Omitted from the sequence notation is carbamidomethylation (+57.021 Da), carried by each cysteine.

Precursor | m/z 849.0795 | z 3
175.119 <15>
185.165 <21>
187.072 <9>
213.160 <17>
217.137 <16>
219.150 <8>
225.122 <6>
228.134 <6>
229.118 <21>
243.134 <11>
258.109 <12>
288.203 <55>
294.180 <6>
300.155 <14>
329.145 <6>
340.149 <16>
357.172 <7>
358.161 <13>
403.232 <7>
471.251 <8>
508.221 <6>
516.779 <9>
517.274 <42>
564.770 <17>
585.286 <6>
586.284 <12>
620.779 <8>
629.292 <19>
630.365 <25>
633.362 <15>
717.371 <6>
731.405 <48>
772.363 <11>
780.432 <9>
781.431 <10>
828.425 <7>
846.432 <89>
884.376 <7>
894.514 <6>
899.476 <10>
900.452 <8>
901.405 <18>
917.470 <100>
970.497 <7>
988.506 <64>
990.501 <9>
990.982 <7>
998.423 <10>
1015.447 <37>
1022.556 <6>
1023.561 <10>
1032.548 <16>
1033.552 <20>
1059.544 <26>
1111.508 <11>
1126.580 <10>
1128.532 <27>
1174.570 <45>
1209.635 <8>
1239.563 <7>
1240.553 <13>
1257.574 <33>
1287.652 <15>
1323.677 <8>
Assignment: LVGSNDWENLEIDAAADTINDLR via the M+1 peak
How sure: 0.90
Share of listed intensity explained: 75%
Assigned peaks: y1 (175.12); a2 (185.17); int. DA (187.07); b2 (213.16); int. LE-H2O (225.12); int. NL (228.13); int. ID (229.12); int. LE (243.13); int. DAA (258.11); y2 (288.20); int. IDA (300.16); int. DAAA (329.15); int. EID-H2O (340.15); int. EID (358.16); y3 (403.23); b5 (471.25); y4 (517.27); b6 (586.28); y6 (731.41); b7 (772.36); y7-H2O (828.43); y7 (846.43); b8-NH3 (884.38); b8 (901.41); y8 (917.47); y9-H2O (970.50); y9 (988.51); b9-NH3 (998.42); b9 (1015.45); y10 (1059.54); b10-NH3 (1111.51); b10 (1128.53); y11 (1174.57); b11-H2O (1239.56); b11-NH3 (1240.55); b11 (1257.57); y12 (1287.65)

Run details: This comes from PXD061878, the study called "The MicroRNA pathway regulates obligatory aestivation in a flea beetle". The analysed material came from Psylliodes chrysocephalus. Experimental condition: material: whole body, adult females (pool of 4). Proteins were proteolysed with trypsin. Mass spectrometer: Q Exactive. Fragmentation method: HCD.